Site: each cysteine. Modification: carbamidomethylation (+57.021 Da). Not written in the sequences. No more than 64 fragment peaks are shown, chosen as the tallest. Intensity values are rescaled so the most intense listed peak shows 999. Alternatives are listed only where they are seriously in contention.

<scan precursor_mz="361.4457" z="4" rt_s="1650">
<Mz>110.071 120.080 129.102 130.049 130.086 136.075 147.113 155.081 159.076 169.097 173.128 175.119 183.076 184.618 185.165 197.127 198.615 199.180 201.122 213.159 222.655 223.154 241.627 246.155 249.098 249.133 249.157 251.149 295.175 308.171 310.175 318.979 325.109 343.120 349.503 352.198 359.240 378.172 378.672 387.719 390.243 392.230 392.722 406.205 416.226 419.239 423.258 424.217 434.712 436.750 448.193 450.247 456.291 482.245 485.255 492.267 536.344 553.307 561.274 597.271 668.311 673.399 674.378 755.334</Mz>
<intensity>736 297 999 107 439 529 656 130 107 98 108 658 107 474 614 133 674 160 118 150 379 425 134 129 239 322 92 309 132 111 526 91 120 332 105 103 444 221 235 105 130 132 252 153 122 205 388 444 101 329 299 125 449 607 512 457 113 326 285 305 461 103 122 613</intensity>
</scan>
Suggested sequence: TPATAEAQHIIYK (confidence 0.99)
Modifications: none | Molecular formula: C65H103N17O20 | Monoisotopic mass: 1441.7565 Da | Explained intensity: 32% | Cleavages seen: 6 of 12 | Order not fixed by the main ion series: T1-E6, A7-Q8
Explained peaks:
129.10  y1-H2O+
110.07  imm. H
147.11  y1+
136.08  imm. Y
310.18  y2+
492.27  y8-H2O++
424.22  b5-H2O+
130.09  y1-NH3+
423.26  y3+
436.75  y7++
392.72  y6-NH3++
450.25  int AQHI
536.34  y4+
673.40  y5+

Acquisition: The sample material stems from Homo sapiens. Proteolytic enzyme: trypsin. MS/MS fragmentation: HCD.